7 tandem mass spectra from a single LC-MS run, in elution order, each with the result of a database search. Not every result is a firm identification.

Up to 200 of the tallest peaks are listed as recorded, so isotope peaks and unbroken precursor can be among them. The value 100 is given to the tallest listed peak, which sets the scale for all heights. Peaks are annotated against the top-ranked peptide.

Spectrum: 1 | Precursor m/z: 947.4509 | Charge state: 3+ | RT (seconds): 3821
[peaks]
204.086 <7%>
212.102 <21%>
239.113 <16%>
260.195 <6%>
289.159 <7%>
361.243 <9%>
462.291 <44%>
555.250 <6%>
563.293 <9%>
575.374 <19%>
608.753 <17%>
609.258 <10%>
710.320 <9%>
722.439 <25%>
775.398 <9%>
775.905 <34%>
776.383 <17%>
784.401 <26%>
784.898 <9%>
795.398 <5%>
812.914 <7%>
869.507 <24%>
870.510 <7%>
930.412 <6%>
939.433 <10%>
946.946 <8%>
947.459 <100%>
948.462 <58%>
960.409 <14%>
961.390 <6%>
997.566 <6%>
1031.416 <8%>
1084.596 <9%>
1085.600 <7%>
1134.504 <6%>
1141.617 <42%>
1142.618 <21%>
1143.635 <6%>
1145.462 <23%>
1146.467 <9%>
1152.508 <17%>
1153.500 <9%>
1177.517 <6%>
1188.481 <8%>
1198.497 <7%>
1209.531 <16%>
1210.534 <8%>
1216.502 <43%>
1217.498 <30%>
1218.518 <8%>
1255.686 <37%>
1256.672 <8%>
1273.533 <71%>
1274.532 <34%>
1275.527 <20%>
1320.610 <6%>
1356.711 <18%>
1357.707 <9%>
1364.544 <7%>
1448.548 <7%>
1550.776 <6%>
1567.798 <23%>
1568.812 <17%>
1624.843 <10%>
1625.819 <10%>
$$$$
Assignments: {"212.10": "internal PN", "239.11": "b2", "260.20": "y2", "361.24": "y3", "462.29": "y4", "563.29": "b6", "575.37": "y5", "608.75": "b12(2+)", "609.26": "b12(2+)+i", "710.32": "b7", "722.44": "y6", "775.40": "y14-H2O(2+)", "784.40": "y14(2+)", "784.90": "y14(2+)+i", "812.91": "y15(2+)", "869.51": "y7", "870.51": "y7+i", "997.57": "y8", "1031.42": "b10", "1084.60": "y9", "1085.60": "y9+i", "1141.62": "y10", "1142.62": "y10+i", "1145.46": "b11", "1146.47": "b11+i", "1152.51": "b12-CH4SO", "1198.50": "b12-H2O", "1209.53": "b13-CH4SO", "1210.53": "b13-CH4SO+i", "1216.50": "b12", "1217.50": "b12+i", "1273.53": "b13", "1274.53": "b13+i", "1275.53": "b13+2i", "1356.71": "y12", "1357.71": "y12+i", "1550.78": "y14-NH3", "1567.80": "y14", "1568.81": "y14+i", "1624.84": "y15"}
Candidate sequences:
1. HTGPGIM[Oxidation]SM[Dioxidation]ANAGPNTNGSQFFITTIK (good)
Molecular formula: C121H190N34O41S2 | Precursor error: +1.4 ppm | Neutral mass: 2839.331 Da

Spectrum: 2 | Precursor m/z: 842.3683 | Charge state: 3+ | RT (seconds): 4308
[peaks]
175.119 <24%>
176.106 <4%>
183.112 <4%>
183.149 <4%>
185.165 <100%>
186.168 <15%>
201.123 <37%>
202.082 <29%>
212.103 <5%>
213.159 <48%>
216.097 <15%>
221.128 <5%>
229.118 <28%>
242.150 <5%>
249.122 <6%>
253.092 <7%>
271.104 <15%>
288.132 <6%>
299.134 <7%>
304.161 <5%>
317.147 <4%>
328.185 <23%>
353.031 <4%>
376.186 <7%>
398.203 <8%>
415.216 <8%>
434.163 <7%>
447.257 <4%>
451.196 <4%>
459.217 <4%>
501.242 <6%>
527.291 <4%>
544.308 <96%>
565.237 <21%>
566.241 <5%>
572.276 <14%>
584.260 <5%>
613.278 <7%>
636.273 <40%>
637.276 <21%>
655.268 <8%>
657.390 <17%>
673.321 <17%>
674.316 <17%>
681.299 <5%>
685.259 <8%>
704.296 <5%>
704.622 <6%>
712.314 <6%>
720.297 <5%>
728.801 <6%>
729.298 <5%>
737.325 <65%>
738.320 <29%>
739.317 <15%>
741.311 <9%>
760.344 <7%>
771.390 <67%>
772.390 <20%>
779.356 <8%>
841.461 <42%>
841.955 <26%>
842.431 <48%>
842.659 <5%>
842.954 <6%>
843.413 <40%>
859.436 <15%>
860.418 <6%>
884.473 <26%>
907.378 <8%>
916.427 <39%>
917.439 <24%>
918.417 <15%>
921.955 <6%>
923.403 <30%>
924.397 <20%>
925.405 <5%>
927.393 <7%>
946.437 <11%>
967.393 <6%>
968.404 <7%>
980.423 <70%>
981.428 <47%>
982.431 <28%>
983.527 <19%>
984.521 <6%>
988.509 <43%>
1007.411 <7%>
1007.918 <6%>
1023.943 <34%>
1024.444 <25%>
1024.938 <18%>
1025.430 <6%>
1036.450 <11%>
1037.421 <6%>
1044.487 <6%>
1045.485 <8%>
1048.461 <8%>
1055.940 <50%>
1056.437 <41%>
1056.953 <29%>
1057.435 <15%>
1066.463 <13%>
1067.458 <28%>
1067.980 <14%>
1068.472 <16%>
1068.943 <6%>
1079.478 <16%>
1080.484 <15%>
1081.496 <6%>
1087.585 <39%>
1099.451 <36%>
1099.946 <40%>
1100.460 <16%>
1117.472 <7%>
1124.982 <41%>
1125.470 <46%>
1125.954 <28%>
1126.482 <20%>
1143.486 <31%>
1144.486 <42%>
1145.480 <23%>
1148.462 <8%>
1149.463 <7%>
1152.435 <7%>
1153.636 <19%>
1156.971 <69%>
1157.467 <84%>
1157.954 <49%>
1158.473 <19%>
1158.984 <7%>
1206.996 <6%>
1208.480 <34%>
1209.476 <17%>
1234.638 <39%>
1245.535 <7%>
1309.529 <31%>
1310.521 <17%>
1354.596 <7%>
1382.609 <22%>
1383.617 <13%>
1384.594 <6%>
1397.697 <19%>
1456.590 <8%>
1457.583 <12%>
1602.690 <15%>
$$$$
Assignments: -
Candidate sequences: not identified
Neutral mass: 2524.083 Da

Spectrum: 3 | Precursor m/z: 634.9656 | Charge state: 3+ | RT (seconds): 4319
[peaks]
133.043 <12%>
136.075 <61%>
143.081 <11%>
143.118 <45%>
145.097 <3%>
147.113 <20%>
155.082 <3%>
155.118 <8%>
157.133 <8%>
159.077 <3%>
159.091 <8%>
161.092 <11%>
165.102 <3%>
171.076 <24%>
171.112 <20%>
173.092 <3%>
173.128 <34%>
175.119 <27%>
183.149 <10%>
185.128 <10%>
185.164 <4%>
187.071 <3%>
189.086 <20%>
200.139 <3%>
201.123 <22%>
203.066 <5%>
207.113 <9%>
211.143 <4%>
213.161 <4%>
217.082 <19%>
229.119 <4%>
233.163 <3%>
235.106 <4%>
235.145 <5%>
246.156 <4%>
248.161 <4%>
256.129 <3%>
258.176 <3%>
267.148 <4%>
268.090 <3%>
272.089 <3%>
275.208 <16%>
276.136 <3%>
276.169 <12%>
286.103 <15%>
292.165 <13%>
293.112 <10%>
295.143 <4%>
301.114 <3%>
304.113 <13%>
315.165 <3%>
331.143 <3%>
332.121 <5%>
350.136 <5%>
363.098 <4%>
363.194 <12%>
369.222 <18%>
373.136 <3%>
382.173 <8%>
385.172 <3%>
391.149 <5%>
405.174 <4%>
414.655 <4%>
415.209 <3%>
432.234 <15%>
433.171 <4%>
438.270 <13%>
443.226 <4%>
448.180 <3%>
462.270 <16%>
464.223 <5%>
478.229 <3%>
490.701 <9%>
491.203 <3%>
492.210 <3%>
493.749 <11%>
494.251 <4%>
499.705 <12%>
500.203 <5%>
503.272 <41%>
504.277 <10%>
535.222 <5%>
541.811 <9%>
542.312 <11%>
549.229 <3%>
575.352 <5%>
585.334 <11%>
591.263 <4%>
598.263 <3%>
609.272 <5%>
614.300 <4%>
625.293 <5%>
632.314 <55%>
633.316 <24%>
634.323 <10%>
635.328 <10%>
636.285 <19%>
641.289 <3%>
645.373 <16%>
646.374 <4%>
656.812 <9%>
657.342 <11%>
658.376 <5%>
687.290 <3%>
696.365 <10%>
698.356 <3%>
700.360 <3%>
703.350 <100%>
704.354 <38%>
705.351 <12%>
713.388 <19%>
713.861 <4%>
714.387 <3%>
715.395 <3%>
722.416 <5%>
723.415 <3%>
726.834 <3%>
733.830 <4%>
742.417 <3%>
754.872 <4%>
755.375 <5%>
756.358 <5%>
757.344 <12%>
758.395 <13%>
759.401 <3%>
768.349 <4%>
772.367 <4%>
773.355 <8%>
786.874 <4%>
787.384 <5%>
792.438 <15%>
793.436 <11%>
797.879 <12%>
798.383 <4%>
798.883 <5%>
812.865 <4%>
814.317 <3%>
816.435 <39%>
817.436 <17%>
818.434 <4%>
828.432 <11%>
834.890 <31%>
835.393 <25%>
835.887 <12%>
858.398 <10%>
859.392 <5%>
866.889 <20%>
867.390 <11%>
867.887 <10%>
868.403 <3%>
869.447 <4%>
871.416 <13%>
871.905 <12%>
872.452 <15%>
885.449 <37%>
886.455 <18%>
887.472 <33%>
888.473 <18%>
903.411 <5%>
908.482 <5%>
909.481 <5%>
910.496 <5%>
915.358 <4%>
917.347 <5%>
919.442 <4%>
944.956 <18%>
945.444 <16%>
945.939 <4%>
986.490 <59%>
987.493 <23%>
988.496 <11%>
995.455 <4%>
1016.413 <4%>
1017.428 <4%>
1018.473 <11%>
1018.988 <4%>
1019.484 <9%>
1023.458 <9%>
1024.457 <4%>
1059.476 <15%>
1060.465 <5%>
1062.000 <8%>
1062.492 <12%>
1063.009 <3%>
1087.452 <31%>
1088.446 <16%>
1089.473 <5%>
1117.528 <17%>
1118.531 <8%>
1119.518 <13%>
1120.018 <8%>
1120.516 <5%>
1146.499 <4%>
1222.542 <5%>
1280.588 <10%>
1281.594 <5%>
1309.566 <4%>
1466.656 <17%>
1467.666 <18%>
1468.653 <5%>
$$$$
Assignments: -
Candidate sequences: no confident match
Neutral mass: 1901.875 Da

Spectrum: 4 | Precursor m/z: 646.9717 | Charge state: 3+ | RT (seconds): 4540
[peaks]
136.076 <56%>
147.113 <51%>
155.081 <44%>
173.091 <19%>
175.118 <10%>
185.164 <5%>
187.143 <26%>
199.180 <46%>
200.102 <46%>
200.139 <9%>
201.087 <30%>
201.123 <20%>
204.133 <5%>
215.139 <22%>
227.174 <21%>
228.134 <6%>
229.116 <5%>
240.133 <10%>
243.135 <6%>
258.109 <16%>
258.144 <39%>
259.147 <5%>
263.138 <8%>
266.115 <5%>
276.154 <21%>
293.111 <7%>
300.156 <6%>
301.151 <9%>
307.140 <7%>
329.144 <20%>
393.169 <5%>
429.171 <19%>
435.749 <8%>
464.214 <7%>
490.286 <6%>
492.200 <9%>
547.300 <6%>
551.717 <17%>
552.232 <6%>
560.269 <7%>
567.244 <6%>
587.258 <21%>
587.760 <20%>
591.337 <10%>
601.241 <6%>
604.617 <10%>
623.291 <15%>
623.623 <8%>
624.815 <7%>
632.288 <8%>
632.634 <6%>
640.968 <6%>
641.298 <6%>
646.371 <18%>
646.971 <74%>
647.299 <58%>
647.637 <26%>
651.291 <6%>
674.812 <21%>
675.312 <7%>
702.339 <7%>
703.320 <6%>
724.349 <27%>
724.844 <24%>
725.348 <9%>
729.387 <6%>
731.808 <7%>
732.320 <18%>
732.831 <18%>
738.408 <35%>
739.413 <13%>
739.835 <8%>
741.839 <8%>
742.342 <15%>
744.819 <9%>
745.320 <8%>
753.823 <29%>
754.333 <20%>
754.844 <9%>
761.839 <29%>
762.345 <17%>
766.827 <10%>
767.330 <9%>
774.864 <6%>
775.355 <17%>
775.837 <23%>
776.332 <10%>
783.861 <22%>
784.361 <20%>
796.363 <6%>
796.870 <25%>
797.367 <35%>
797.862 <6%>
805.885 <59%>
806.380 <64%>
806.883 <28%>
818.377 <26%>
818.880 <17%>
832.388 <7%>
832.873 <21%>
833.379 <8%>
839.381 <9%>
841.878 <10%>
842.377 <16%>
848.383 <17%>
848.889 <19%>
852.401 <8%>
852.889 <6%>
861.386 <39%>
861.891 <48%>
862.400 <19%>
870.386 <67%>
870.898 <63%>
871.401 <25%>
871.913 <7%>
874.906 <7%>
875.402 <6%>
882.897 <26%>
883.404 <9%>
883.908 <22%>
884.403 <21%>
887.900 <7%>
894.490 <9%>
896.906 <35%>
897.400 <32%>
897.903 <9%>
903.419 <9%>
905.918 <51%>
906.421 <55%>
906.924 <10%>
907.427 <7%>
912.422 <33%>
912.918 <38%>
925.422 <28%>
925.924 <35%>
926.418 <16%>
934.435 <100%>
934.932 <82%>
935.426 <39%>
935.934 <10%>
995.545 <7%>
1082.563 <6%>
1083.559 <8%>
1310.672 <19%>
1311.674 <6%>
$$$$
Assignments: {"136.08": "imm Y", "147.11": "y1", "173.09": "internal AE-CO", "187.14": "internal TI-CO", "200.10": "b3", "201.09": "internal AE", "215.14": "internal TI", "243.14": "internal IE", "258.11": "internal GAE", "258.14": "y2-H2O", "259.15": "y2-H2O+i", "263.14": "internal YV", "276.15": "y2", "293.11": "internal EY", "301.15": "a4", "329.14": "b4", "464.21": "a5", "490.29": "y4", "492.20": "b5", "591.34": "y5", "623.29": "y17(3+)", "623.62": "y17(3+)+i", "640.97": "parent-H2O(3+)", "641.30": "parent-H2O(3+)+i", "646.97": "parent(3+)", "674.81": "y12(2+)", "675.31": "y12(2+)+i", "724.35": "y13(2+)", "724.84": "y13(2+)+i", "725.35": "y13(2+)+2i", "738.41": "y6", "739.41": "y6+i", "796.87": "y14-H2O(2+)", "797.37": "y14-NH3(2+)", "797.86": "y14-NH3(2+)+i", "805.89": "y14(2+)", "806.38": "y14(2+)+i", "806.88": "y14(2+)+2i", "861.39": "y15-H2O(2+)", "861.89": "y15-NH3(2+)", "862.40": "y15-NH3(2+)+i", "870.39": "y15(2+)", "894.49": "y8", "896.91": "y16-H2O(2+)", "897.40": "y16-H2O(2+)+i", "897.90": "y16-H2O(2+)+2i", "905.92": "y16(2+)", "906.42": "y16(2+)+i", "906.92": "y16(2+)+2i", "907.43": "y16(2+)+3i", "925.42": "y17-H2O(2+)", "925.92": "y17-H2O(2+)+i", "926.42": "y17-H2O(2+)+2i", "934.44": "y17(2+)", "934.93": "y17(2+)+i", "935.43": "y17(2+)+2i", "935.93": "y17(2+)+3i", "995.55": "y9", "1082.56": "y10", "1083.56": "y10+i"}
Candidate sequences:
1. AGAEYVVESTGVFTTIEK + a calcium ion in place of two protons (+37.947 Da) (site open) (good)
Neutral mass: 1937.893 Da

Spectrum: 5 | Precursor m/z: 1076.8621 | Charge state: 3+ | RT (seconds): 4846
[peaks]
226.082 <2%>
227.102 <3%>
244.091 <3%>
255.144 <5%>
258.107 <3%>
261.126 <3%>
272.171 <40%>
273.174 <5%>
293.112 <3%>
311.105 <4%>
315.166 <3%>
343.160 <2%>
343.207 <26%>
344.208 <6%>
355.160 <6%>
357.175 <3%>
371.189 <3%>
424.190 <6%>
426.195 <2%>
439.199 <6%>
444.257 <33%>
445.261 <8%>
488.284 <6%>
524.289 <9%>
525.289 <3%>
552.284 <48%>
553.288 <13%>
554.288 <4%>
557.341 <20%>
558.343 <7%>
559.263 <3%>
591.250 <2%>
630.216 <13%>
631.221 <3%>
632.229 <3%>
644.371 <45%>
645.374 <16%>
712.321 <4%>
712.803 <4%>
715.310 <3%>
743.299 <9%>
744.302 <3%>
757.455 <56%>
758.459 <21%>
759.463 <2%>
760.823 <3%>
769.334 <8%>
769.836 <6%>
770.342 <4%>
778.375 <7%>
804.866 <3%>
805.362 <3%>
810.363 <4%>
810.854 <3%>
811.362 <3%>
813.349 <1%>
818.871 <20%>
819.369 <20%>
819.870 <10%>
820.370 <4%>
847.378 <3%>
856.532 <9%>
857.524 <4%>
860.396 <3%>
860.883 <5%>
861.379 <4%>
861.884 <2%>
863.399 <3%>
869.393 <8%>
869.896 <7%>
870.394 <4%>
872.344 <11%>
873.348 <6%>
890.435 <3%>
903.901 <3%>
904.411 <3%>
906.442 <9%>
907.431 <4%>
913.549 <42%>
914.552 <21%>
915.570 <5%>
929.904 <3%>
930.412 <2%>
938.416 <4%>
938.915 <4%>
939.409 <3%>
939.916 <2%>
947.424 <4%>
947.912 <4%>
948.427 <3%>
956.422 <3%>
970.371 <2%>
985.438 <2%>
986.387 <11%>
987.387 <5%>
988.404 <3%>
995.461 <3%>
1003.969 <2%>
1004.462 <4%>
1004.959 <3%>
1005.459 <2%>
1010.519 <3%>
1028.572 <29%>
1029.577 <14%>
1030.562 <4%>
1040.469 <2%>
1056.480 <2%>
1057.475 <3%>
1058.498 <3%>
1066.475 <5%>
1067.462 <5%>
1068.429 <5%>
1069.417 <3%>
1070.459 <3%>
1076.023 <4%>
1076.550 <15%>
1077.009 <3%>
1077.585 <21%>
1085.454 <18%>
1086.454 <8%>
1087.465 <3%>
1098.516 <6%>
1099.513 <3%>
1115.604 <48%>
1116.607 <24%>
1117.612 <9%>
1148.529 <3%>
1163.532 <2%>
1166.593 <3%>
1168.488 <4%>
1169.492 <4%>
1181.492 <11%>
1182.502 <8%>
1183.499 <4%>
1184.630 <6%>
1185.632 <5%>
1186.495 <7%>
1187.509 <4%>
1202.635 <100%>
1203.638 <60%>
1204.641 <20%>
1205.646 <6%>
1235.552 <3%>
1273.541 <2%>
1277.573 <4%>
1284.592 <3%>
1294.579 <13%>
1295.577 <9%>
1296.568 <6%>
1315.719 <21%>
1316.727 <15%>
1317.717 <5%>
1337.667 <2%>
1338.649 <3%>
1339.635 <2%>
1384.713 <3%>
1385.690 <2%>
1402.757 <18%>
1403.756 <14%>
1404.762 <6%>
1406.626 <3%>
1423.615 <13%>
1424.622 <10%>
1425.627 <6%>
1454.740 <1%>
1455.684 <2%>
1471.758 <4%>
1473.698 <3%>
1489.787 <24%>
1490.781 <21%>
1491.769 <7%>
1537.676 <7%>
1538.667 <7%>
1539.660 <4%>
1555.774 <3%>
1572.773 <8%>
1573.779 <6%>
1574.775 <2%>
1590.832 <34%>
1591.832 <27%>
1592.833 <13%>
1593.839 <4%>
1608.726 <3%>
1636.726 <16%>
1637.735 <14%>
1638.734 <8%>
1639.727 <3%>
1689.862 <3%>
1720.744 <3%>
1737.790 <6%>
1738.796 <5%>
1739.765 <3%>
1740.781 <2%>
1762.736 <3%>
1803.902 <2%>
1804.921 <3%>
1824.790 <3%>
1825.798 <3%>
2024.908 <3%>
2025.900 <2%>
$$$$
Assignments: {"226.08": "internal EN-H2O", "227.10": "internal PE", "244.09": "internal EN", "255.14": "y2-NH3", "258.11": "internal EQ", "261.13": "internal M[Oxidation]I", "272.17": "y2", "273.17": "y2+i", "311.11": "internal YM[Oxidation]", "315.17": "internal NVT", "343.16": "internal ENV", "343.21": "y3", "344.21": "y3+i", "355.16": "internal PEQ", "357.18": "internal IEN", "424.19": "internal YM[Oxidation]I", "439.20": "b3", "444.26": "y4", "445.26": "y4+i", "488.28": "b4-CH4SO", "524.29": "a4", "525.29": "a4+i", "552.28": "b4", "553.29": "b4+i", "554.29": "b4+2i", "557.34": "y5", "558.34": "y5+i", "591.25": "b9(2+)", "630.22": "internal PEQC[Carbamidomethyl]D", "631.22": "internal PEQC[Carbamidomethyl]D+i", "632.23": "internal PEQC[Carbamidomethyl]D+2i", "644.37": "y6", "645.37": "y6+i", "712.32": "b11(2+)", "743.30": "internal PEQC[Carbamidomethyl]DI", "744.30": "internal PEQC[Carbamidomethyl]DI+i", "757.46": "y7", "758.46": "y7+i", "759.46": "y7+2i", "760.82": "b12-NH3(2+)", "769.33": "b12(2+)", "769.84": "b12(2+)+i", "770.34": "b12(2+)+2i", "778.38": "b6", "810.36": "b13-NH3(2+)", "818.87": "b13(2+)", "819.37": "b13(2+)+i", "819.87": "b13(2+)+2i", "820.37": "b13(2+)+3i", "856.53": "y8", "860.40": "b14-H2O(2+)", "860.88": "b14-NH3(2+)", "861.38": "b14-NH3(2+)+i", "861.88": "b14-NH3(2+)+2i", "869.39": "b14(2+)", "869.90": "b14(2+)+i", "870.39": "b14(2+)+2i", "903.90": "b15-H2O(2+)", "906.44": "b7", "913.55": "y9", "914.55": "y9+i", "947.42": "b16-H2O(2+)", "947.91": "b16-NH3(2+)", "956.42": "b16(2+)", "1003.97": "b17-H2O(2+)", "1004.46": "b17-NH3(2+)", "1004.96": "b17-NH3(2+)+i", "1005.46": "b17-NH3(2+)+2i", "1028.57": "y10", "1029.58": "y10+i", "1056.48": "b18(2+)", "1066.48": "b8", "1115.60": "y11", "1116.61": "y11+i", "1117.61": "y11+2i", "1181.49": "b9", "1182.50": "b9+i", "1183.50": "b9+2i", "1184.63": "y12-H2O", "1185.63": "y12-H2O+i", "1202.64": "y12", "1203.64": "y12+i", "1204.64": "y12+2i", "1205.65": "y12+3i", "1235.55": "b22(2+)", "1277.57": "b10-NH3", "1294.58": "b10", "1295.58": "b10+i", "1315.72": "y13", "1316.73": "y13+i", "1385.69": "y26-H2O(2+)", "1402.76": "y14", "1403.76": "y14+i", "1404.76": "y14+2i", "1423.62": "b11", "1424.62": "b11+i", "1425.63": "b11+2i", "1471.76": "y15-H2O", "1489.79": "y15", "1490.78": "y15+i", "1537.68": "b12", "1538.67": "b12+i", "1539.66": "b12+2i", "1590.83": "y16", "1591.83": "y16+i", "1592.83": "y16+2i", "1593.84": "y16+3i", "1636.73": "b13", "1637.74": "b13+i", "1638.73": "b13+2i", "1639.73": "b13+3i", "1720.74": "b14-NH3", "1737.79": "b14", "1738.80": "b14+i", "1824.79": "b15", "1825.80": "b15+i", "2024.91": "b17", "2025.90": "b17+i"}
Candidate sequences:
1. KYM[Oxidation]IPEQC[Carbamidomethyl]DIENVTSSLSSDGVLSITAPR via the M+2 peak (firm)
Molecular formula: C136H224N36O50S2 | Neutral mass: 3227.564 Da (M+2 peak)

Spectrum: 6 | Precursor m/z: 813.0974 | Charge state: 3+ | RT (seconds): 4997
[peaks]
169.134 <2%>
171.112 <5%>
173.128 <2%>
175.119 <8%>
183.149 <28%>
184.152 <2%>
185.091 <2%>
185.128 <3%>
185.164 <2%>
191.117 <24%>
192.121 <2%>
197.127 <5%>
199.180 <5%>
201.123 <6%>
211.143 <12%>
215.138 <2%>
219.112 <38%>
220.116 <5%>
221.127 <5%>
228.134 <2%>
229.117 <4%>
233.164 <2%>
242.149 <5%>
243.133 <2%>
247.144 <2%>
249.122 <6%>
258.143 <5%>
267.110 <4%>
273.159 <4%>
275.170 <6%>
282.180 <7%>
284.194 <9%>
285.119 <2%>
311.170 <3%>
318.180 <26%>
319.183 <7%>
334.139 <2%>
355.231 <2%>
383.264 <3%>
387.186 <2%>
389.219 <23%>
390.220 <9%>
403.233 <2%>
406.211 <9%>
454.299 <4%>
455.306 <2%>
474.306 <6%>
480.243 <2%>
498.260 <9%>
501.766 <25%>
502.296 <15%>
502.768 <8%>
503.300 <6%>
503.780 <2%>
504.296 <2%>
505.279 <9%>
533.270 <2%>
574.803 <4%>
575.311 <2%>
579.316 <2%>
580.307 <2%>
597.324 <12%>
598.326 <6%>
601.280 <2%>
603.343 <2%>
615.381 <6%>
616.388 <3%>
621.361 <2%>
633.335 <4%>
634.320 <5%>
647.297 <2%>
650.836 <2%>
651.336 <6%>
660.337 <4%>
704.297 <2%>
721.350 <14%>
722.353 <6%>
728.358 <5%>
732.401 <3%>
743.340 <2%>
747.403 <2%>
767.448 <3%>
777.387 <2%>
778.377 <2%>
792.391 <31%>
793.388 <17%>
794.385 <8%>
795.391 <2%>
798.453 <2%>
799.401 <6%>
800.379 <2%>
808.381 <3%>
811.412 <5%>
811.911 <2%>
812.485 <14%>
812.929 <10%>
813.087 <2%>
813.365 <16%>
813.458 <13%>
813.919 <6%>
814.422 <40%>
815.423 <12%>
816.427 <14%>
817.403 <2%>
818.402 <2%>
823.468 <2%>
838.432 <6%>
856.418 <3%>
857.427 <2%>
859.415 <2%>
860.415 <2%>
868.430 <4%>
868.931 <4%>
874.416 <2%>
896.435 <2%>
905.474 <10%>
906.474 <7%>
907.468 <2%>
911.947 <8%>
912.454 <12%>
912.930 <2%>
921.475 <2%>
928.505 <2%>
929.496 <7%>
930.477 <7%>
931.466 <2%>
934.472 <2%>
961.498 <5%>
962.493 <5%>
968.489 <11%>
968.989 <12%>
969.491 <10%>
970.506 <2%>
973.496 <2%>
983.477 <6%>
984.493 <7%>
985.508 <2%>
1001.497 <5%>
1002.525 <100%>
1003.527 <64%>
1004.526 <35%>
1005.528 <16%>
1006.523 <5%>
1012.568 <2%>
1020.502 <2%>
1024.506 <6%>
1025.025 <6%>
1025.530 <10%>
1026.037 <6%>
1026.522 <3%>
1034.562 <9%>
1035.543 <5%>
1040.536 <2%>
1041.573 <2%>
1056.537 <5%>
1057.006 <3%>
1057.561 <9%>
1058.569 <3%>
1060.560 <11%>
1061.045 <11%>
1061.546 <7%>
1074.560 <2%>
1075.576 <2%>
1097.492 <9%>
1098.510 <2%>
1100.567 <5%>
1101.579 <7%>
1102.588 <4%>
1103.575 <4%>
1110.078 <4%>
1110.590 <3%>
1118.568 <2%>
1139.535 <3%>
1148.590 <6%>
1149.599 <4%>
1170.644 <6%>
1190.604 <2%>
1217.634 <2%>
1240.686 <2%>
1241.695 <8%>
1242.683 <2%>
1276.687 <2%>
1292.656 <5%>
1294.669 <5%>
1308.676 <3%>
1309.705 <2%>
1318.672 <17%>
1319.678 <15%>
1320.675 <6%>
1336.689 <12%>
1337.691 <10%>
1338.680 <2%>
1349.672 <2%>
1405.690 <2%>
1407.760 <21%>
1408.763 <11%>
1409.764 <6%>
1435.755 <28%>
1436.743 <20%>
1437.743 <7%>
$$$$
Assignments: -
Candidate sequences: not identified
Neutral mass: 2436.270 Da

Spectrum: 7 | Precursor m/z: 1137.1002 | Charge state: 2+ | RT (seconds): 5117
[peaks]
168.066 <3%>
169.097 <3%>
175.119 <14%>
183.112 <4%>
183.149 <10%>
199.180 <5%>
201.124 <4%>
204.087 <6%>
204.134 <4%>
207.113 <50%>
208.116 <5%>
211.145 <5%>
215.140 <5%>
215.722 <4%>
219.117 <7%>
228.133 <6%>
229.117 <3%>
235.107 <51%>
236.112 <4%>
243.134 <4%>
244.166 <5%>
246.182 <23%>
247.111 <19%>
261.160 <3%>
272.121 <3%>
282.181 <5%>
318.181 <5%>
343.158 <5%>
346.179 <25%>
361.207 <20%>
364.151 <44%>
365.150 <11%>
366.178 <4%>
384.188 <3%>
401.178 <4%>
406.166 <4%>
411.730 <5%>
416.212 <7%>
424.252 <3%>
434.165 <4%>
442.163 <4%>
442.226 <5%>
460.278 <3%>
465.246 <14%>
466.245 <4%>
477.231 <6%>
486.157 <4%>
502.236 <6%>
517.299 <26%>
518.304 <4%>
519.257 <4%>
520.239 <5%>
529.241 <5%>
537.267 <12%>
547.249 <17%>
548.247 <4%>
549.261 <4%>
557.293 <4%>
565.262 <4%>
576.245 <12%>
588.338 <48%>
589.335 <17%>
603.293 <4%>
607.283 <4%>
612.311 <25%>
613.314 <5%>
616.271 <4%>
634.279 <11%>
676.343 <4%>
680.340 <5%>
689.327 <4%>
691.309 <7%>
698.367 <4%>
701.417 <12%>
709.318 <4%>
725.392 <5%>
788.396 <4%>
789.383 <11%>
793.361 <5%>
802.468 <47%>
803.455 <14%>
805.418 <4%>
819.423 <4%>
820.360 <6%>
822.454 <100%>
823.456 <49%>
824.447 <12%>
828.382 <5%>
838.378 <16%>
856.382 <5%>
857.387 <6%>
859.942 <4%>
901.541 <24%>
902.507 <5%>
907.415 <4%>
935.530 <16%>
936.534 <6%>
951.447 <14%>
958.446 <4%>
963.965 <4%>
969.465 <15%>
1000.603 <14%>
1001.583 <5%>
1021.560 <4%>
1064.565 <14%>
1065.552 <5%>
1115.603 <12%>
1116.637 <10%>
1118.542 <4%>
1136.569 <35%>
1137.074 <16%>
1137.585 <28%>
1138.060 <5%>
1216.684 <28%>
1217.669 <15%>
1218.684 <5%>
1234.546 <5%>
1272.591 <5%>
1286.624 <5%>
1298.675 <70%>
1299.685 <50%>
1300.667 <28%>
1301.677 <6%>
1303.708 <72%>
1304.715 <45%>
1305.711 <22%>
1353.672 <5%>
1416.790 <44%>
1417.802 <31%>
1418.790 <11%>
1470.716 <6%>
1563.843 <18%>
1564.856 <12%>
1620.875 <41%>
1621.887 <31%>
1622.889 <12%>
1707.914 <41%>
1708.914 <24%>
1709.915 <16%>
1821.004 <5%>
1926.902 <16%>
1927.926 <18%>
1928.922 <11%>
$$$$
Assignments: {"183.11": "internal SL-H2O", "201.12": "internal SL", "215.14": "internal TI", "228.13": "internal AGV", "246.18": "y2", "261.16": "internal FL", "318.18": "internal GFL", "343.16": "internal AGVD", "361.21": "y3", "434.17": "b5-H2O", "460.28": "y4", "517.30": "y5", "518.30": "y5+i", "537.27": "a6", "547.25": "b6-H2O", "548.25": "b6-H2O+i", "565.26": "b6", "588.34": "y6", "589.34": "y6+i", "634.28": "b7-H2O", "691.31": "b8-H2O", "701.42": "y7", "709.32": "b8", "802.47": "y8", "838.38": "b9-H2O", "856.38": "b9", "857.39": "b9+i", "901.54": "y9", "902.51": "y18-NH3(2+)", "951.45": "b10-H2O", "969.47": "b10", "1000.60": "y10", "1216.68": "y12", "1272.59": "b13", "1303.71": "y13", "1304.72": "y13+i", "1305.71": "y13+2i", "1416.79": "y14", "1417.80": "y14+i", "1470.72": "b15", "1563.84": "y15", "1564.86": "y15+i", "1620.88": "y16", "1621.89": "y16+i", "1622.89": "y16+2i", "1707.91": "y17", "1708.91": "y17+i", "1709.92": "y17+2i", "1821.00": "y18"}
Candidate sequences:
1. YGSGSLSGFLSTDVVTIAGVDVK via the M+1 peak (good)
Molecular formula: C101H162N24O35 | Neutral mass: 2272.186 Da (M+1 peak)

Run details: Derived from Nasonia vitripennis. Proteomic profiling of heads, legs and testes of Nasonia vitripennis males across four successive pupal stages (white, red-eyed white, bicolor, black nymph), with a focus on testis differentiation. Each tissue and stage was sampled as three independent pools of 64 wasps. Proteolysis: trypsin. For these measurements the instrument was Q Exactive HF.